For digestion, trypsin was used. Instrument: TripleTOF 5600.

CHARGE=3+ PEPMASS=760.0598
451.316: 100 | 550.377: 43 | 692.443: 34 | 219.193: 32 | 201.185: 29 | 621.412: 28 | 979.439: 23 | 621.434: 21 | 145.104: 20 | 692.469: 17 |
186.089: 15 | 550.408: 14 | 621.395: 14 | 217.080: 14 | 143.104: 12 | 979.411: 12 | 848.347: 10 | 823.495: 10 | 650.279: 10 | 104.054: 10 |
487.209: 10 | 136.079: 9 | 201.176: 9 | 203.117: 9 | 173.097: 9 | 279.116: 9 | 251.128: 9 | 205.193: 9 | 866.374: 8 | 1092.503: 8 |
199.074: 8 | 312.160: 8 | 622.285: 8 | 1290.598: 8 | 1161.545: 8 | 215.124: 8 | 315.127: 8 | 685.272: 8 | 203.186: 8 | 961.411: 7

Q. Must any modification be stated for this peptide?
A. The answer is yes: an iTRAQ 8-plex tag on K18.

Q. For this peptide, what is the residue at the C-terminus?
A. Lysine (K)

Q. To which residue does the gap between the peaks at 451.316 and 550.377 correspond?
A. The residue matching the gap of 99.061 is valine (V), residue mass 99.068.

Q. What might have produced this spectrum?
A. ATGQEYSELLSEFMAAVK[iTRAQ8plex] (prob. 99%)

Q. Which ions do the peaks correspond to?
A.
* 451.316 = y1
* 550.377 = y2
* 979.439 = b9
* 621.434 = y3
* 692.469 = y4
* 217.080 = int SE
* 848.347 = b8-H2O
* 823.495 = y5
* 650.279 = b6
* 104.054 = Imm-M
* 487.209 = b5
* 136.079 = Imm-Y
* 279.116 = int FM
* 1092.503 = b10
* 1290.598 = b12-H2O
* 1161.545 = b11-H2O
* 315.127 = int GQE
* 961.411 = b9-H2O